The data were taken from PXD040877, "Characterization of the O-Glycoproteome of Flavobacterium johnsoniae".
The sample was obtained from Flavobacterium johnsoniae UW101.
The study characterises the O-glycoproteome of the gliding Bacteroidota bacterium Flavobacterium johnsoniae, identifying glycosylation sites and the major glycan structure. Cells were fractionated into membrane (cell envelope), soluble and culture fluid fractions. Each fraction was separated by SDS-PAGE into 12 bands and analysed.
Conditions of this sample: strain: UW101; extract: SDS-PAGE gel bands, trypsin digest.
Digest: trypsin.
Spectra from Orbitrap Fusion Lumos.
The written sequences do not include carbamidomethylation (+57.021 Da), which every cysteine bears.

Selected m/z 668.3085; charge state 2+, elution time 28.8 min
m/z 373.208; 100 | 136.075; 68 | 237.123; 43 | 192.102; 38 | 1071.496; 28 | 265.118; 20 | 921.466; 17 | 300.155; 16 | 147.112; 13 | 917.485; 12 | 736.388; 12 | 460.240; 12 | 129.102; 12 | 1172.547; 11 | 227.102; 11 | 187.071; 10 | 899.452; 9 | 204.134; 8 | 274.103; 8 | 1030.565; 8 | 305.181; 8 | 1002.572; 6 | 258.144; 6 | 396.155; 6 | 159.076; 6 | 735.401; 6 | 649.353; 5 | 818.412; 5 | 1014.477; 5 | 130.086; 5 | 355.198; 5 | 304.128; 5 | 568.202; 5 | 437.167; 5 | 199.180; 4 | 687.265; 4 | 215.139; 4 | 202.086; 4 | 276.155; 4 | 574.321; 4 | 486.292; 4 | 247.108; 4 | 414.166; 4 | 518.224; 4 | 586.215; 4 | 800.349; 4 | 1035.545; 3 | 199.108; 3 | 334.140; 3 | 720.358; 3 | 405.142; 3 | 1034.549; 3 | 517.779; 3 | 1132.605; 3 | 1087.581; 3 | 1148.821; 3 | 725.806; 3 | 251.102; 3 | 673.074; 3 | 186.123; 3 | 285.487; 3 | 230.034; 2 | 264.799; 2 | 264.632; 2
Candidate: YTGDYSYIPEK - 0.99
PTMs: none | Molecular formula: C62H86N12O21 | Intensity explained: 64% | Bond coverage: 10 of 10 | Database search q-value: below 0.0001 | From protein: Candidate maltose phosphorylase Glycoside hydrolase family 65 (Fjoh_1401, A5FK38) | Species: Flavobacterium johnsoniae | Residues whose order the peaks leave open: none
Peaks accounted for: {"147.112": "y1", "276.155": "y2", "373.208": "y3", "486.292": "y4", "649.353": "y5", "736.388": "y6", "899.452": "y7", "1014.477": "y8", "1071.496": "y9", "1172.547": "y10", "265.118": "b2", "437.167": "b4", "687.265": "b6", "129.102": "y1-H2O", "130.086": "y1-NH3", "258.144": "y2-H2O", "355.198": "y3-H2O", "247.108": "b2-H2O", "304.128": "b3-H2O", "237.123": "a2", "159.076": "TG internal", "199.108": "PE-CO internal", "227.102": "PE internal", "251.102": "YS internal", "274.103": "TGD internal", "396.155": "YSY-H2O internal", "414.166": "YSY internal", "136.075": "imm. Y"}
Likely also present: IRNEFTGVLTGK, 2+, precursor 667.87. Ions: y2 204.134, y3 305.181, b7 818.412, b8 917.485, b9 1030.565